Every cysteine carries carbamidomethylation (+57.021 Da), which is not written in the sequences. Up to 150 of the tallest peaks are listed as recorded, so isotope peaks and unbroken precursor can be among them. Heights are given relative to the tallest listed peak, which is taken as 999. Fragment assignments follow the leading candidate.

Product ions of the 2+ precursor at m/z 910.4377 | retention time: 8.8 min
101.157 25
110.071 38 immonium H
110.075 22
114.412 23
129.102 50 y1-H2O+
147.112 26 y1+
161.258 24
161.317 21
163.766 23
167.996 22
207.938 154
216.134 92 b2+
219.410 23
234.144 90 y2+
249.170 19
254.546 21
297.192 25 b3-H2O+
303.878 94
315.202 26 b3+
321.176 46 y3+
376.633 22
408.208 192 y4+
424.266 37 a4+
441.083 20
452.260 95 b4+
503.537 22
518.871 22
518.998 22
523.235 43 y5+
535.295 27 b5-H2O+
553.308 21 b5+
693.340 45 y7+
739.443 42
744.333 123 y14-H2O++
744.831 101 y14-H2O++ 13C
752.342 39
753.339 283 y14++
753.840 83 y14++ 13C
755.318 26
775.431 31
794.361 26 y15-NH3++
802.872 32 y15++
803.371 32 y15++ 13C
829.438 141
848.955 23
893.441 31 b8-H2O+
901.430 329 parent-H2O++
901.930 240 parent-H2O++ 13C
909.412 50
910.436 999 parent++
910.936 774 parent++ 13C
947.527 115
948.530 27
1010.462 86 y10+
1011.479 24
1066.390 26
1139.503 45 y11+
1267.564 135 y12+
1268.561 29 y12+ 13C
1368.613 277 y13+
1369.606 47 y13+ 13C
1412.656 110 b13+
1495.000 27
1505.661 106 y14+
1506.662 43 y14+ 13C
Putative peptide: SKVHTQETSEGLDSSSK (confidence 0.99)
Modifications: none
Monoisotopic mass: 1818.8595 Da
Error: +0.7 ppm
Share of listed intensity explained: 81%
From protein: Glutathione S-transferase C-terminal domain-containing protein (GSTCD, Q8NEC7)
Species: Homo sapiens
Observed mass: 1818.861 Da
Residues the ladder does not order: S1-K2, T8-E10, G11-L12

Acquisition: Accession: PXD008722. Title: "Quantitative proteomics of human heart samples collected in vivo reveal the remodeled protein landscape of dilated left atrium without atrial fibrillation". Material from Homo sapiens was analysed. Recorded for this sample: material: right atrium biopsy; clinical group: mitral valve regurgitation; fraction: 6. Enzyme: trypsin. Measured on Q Exactive (HCD).